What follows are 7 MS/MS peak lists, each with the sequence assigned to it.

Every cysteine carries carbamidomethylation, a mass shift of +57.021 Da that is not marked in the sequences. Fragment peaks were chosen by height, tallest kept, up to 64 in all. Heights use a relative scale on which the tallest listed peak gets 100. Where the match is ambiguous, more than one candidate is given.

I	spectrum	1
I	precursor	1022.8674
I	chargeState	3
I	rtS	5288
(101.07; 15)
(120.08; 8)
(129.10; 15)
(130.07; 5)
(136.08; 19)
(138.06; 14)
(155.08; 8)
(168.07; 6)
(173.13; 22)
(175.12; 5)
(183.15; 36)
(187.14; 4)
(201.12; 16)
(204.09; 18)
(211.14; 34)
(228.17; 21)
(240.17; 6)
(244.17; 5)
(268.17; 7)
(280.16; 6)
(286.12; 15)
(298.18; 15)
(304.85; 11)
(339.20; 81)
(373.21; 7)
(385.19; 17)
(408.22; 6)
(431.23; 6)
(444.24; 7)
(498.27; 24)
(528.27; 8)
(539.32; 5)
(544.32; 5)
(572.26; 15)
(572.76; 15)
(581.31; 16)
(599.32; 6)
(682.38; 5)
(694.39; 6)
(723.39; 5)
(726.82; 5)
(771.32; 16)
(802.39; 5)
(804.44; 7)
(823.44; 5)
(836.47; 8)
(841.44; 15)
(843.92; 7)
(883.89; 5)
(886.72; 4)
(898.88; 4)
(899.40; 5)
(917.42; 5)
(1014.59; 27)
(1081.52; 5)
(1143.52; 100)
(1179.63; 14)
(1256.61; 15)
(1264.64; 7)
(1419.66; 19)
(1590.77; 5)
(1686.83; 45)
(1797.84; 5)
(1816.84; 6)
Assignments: 373.21 y3 +PEK, 444.24 y4 +A, 802.39 y7 +DKD, 917.42 y8 +D, 1143.52 y10 +PE, 572.26 y10++, 1256.61 y11 +I, 1419.66 y12 +Y, 1686.83 y15 +PGI, 843.92 y15++, 201.12 b2 +SL, 298.18 b3 +P, 539.32 b5 +LQ, 129.10 y1-H2O, 899.40 y8-H2O, 1797.84 y16-H2O, 280.16 b3-H2O, 173.13 a2, 268.17 internal-PGI, 286.12 internal-PGM, 339.20 internal-PLQ, 385.19 internal-PGMV, 431.23 internal-PGIY, 498.27 internal-PGMVI, 544.32 internal-PGIYI, 599.32 internal-PGMVIT, 101.07 Q immonium, 136.08 Y immonium, 572.76 y10++ M+1
Candidate sequences:
#1 SLPLQPGMVITIEPGIYIPEDDKDAPEK via the M+1 peak - probable
Calculated mass: 3064.5679 Da
Backbone bonds with an ion: 11 of 27
Taxon: Homo sapiens
Stretches of unproven order: S1-L2, L4-Q5, P6-E13, P14-I16, P19-E20, D22-D24, P26-K28

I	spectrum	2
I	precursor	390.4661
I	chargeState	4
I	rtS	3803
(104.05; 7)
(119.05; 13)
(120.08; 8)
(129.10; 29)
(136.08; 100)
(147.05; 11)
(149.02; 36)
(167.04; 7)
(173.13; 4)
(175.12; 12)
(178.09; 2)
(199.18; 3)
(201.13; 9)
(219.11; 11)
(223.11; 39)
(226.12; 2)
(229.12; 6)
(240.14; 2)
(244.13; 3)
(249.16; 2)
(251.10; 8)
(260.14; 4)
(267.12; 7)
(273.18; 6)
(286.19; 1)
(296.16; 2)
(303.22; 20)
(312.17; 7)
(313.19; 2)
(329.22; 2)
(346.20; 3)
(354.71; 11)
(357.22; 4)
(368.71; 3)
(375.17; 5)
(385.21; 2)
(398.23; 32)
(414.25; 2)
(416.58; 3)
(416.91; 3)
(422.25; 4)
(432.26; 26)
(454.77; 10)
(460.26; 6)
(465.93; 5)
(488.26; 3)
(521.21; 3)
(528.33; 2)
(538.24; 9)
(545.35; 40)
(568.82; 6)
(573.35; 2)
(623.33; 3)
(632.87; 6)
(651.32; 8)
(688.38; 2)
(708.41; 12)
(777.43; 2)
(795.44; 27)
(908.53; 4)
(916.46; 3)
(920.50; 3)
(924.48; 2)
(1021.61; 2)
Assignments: 175.12 y1 +R, 303.22 y2 +K, 432.26 y3 +E, 545.35 y4 +L, 273.18 y4++, 708.41 y5 +Y, 354.71 y5++, 795.44 y6 +S, 398.23 y6++, 908.53 y7 +I, 454.77 y7++, 1021.61 y8 +L, 568.82 y9++ +D, 632.87 y10++ +K, 422.25 y10+++, 465.93 y11+++ +M, 538.24 b4, 651.32 b5 +L, 286.19 y2-NH3, 414.25 y3-H2O, 346.20 y5-NH3++, 777.43 y6-H2O, 521.21 b4-NH3, 267.12 a2, 623.33 a5, 173.13 internal-IS-CO, 201.13 internal-IS, 223.11 internal-SY-CO, 229.12 internal-DL, 244.13 internal-KD, 251.10 internal-SY, 260.14 internal-MK, 357.22 internal-KDL, 375.17 internal-MKD, 488.26 internal-MKDL, 104.05 M immonium, 136.08 Y immonium
Candidate sequences:
#1 YMKDLISYLEKR - secure
Calculated mass: 1557.8225 Da
Backbone bonds with an ion: 11 of 11
Taxon: Homo sapiens
Stretches of unproven order: none

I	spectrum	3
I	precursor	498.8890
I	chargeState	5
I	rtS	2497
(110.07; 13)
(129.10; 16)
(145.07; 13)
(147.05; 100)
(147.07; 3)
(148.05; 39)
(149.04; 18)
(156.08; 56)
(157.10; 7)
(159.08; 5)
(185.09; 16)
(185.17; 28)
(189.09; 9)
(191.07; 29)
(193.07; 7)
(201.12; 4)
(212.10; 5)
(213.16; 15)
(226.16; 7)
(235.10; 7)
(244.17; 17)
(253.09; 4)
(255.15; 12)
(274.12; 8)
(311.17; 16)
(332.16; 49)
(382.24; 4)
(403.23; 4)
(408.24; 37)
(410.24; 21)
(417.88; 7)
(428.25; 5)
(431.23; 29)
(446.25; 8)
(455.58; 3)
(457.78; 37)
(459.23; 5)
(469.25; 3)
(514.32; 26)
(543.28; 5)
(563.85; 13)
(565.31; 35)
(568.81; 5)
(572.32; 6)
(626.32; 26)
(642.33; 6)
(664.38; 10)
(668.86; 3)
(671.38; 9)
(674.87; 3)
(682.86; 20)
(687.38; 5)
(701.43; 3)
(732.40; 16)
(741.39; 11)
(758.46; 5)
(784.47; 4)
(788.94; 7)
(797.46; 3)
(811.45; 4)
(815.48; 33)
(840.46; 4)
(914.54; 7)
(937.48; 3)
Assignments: 244.17 y2 +PK, 701.43 y6, 758.46 y7 +G, 815.48 y8 +G, 408.24 y8++, 914.54 y9 +V, 457.78 y9++, 514.32 y10++ +L, 563.85 y11++ +V, 428.25 b4, 543.28 b5 +D, 568.81 b10++, 626.32 b11++ +D, 417.88 b11+++, 682.86 b12++ +I, 455.58 b12+++, 732.40 b13++ +V, 788.94 b14++ +L, 129.10 y1-H2O, 226.16 y2-H2O, 797.46 y8-H2O, 410.24 b4-H2O, 159.08 a2, 110.07 H immonium
Candidate sequences:
#1 DAKLDKSQIHDIVLVGGSTRIPK - secure
Calculated mass: 2489.3966 Da
Backbone bonds with an ion: 11 of 22
Taxon: Homo sapiens
Stretches of unproven order: D1-L4, K6-H10, S18-I21, P22-K23

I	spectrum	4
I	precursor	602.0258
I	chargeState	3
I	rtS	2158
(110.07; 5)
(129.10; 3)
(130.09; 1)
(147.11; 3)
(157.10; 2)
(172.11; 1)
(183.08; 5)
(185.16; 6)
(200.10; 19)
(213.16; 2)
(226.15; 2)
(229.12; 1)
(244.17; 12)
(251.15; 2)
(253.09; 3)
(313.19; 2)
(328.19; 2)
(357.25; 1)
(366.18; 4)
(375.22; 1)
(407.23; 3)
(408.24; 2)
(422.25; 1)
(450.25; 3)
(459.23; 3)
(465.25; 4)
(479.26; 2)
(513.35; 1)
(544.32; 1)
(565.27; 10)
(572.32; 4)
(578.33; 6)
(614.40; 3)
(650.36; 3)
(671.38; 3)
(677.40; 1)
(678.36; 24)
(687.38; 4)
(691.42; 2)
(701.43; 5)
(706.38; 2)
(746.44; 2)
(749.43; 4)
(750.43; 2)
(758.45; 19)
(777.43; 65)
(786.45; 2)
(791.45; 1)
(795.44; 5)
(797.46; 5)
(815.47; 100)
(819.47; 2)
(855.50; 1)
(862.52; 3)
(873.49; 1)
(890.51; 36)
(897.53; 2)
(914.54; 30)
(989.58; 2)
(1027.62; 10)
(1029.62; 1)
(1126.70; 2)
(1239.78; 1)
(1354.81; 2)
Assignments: 147.11 y1 +K, 244.17 y2 +P, 357.25 y3 +I, 513.35 y4 +R, 614.40 y5 +T, 701.43 y6 +S, 758.45 y7 +G, 815.47 y8 +G, 408.24 y8++, 914.54 y9 +V, 1027.62 y10 +L, 1126.70 y11 +V, 1239.78 y12 +L, 1354.81 y13 +D, 746.44 y14++ +H, 200.10 b2 +AQ, 313.19 b3 +I, 450.25 b4 +H, 565.27 b5 +D, 678.36 b6 +L, 777.43 b7 +V, 890.51 b8 +L, 989.58 b9 +V, 129.10 y1-H2O, 130.09 y1-NH3, 226.15 y2-H2O, 797.46 y8-H2O, 183.08 b2-NH3, 873.49 b8-NH3, 172.11 a2, 422.25 a4, 650.36 a6, 749.43 a7, 862.52 a8, 157.10 internal-VG, 185.16 internal-LV-CO, 213.16 internal-LV, 229.12 internal-DL, 251.15 internal-IH, 253.09 internal-HD, 328.19 internal-DLV, 366.18 internal-IHD, 465.25 internal-HDLV, 479.26 internal-IHDL, 110.07 H immonium
Candidate sequences:
#1 AQIHDLVLVGGSTRIPK - probable
Calculated mass: 1803.0367 Da
Backbone bonds with an ion: 15 of 16
Stretches of unproven order: A1-Q2

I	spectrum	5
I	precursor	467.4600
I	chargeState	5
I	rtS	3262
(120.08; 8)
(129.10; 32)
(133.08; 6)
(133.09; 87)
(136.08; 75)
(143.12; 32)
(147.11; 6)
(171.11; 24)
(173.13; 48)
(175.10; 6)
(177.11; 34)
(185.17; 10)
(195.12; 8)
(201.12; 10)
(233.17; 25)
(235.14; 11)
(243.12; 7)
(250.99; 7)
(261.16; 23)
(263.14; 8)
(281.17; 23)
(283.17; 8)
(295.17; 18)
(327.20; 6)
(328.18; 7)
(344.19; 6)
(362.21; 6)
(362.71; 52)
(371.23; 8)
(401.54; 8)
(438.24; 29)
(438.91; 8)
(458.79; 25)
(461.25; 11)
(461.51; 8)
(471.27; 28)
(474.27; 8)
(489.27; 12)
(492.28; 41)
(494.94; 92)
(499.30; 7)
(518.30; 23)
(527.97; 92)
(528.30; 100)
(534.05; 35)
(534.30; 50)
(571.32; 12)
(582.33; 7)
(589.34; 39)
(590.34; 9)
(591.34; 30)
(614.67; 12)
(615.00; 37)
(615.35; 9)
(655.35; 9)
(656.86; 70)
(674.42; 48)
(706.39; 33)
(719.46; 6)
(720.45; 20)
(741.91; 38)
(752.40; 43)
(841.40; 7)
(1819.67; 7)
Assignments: 147.11 y1 +K, 518.30 y5, 655.35 y6 +H, 328.18 y6++, 591.34 y11++, 656.86 y12++ +M, 438.24 y12+++, 706.39 y13++ +V, 471.27 y13+++, 741.91 y14++ +A, 494.94 y14+++, 527.97 y15+++ +V, 614.67 y17+++ +PY, 201.12 b2 +SL, 492.28 b4 +KY, 589.34 b5 +P, 295.17 b5++, 752.40 b6 +Y, 129.10 y1-H2O, 474.27 b4-H2O, 571.32 b5-H2O, 173.13 a2, 143.12 internal-VA-CO, 171.11 internal-VA, 235.14 internal-YV-CO, 263.14 internal-YV, 136.08 Y immonium, 528.30 y15+++ M+1
Candidate sequences:
#1 SLKYPYVAVMLKVADHSGQVK - secure
Calculated mass: 2332.2613 Da
Backbone bonds with an ion: 11 of 20
Taxon: Homo sapiens
Stretches of unproven order: S1-L2, K3-Y4, L11-D15, S17-V20

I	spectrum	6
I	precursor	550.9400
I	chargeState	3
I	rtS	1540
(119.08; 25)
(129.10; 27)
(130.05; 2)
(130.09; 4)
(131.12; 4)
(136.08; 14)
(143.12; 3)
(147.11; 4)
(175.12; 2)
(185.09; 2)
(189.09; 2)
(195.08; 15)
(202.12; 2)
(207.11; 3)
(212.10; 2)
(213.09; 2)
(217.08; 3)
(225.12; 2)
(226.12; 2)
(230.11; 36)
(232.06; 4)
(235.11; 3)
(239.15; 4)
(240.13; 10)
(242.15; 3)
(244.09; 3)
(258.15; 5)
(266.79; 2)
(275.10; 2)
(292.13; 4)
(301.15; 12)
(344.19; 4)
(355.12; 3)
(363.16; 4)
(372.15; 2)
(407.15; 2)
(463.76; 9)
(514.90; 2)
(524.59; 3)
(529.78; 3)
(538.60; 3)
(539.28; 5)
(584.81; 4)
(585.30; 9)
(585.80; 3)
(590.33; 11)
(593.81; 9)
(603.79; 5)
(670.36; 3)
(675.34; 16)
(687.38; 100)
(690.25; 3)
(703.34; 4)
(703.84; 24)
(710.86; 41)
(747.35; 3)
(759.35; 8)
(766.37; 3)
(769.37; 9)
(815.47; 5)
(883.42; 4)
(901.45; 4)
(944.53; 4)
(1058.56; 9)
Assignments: 175.12 y1 +R, 590.33 y6, 687.38 y7 +P, 344.19 y7++, 815.47 y8 +K, 1058.56 y10 +DQ, 529.78 y10++, 593.81 y11++ +Q, 675.34 y12++ +Y, 710.86 y13++ +A, 230.11 b2 +TQ, 301.15 b3 +A, 670.36 y7-NH3, 463.76 y9-NH3++, 584.81 y11-H2O++, 585.30 y11-NH3++, 766.37 y14-NH3++, 212.10 b2-H2O, 213.09 b2-NH3, 202.12 a2, 189.09 internal-TS, 207.11 internal-AY-CO, 235.11 internal-AY, 240.13 internal-SGL-H2O, 244.09 internal-QD, 258.15 internal-SGL, 292.13 internal-YQ, 363.16 internal-QAY, 372.15 internal-QDQ, 407.15 internal-YQD, 136.08 Y immonium
Candidate sequences:
#1 TQAYQDQKPGTSGLR via the M+1 peak - probable
Calculated mass: 1648.8169 Da
Backbone bonds with an ion: 8 of 14
Taxon: Homo sapiens
Stretches of unproven order: T1-Q2, D6-Q7, G10-L14

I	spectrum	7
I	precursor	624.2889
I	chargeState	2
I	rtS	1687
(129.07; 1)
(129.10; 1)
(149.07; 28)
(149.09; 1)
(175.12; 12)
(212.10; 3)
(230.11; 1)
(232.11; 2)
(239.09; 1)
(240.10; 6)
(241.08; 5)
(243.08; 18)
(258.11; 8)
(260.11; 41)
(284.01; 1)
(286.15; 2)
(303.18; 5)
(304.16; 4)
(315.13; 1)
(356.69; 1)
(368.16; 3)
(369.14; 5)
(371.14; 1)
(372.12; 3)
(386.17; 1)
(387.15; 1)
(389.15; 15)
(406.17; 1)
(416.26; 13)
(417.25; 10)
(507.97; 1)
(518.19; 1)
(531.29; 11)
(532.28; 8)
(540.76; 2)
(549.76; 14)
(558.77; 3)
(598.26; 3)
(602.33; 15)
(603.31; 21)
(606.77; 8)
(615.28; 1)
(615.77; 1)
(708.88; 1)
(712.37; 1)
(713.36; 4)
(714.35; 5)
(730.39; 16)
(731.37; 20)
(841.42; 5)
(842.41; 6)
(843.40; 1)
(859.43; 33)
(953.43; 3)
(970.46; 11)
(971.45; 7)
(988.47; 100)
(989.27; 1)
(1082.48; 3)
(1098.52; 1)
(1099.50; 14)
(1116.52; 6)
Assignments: 175.12 y1 +R, 303.18 y2 +Q, 416.26 y3 +L, 531.29 y4 +D, 602.33 y5 +A, 730.39 y6 +Q, 859.43 y7 +Q(deam), 988.47 y8 +E, 1116.52 y9 +Q, 558.77 y9++, 260.11 b2 +MQ, 389.15 b3 +E, 518.19 b4 +Q(deam), 286.15 y2-NH3, 712.37 y6-H2O, 713.36 y6-NH3, 356.69 y6-H2O++, 841.42 y7-H2O, 842.41 y7-NH3, 970.46 y8-H2O, 971.45 y8-NH3, 1098.52 y9-H2O, 1099.50 y9-NH3, 549.76 y9-H2O++, 243.08 b2-NH3, 371.14 b3-H2O, 372.12 b3-NH3, 232.11 a2, 615.28 parent-H2O++, 615.77 parent-NH3++, 230.11 internal-QE-CO, 240.10 internal-QE-H2O, 258.11 internal-QE, 315.13 internal-QAD, 369.14 internal-QEQ(deam)-H2O, 387.15 internal-QEQ(deam)
Candidate sequences:
#1 MQEQ(deam)QADLQR - probable
Calculated mass: 1246.5612 Da
Backbone bonds with an ion: 9 of 9
Taxon: Homo sapiens
Stretches of unproven order: none

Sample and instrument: Sampled organism(s): Homo sapiens. The protein sample was treated with trypsin for digestion. Precursor fragmentation: HCD.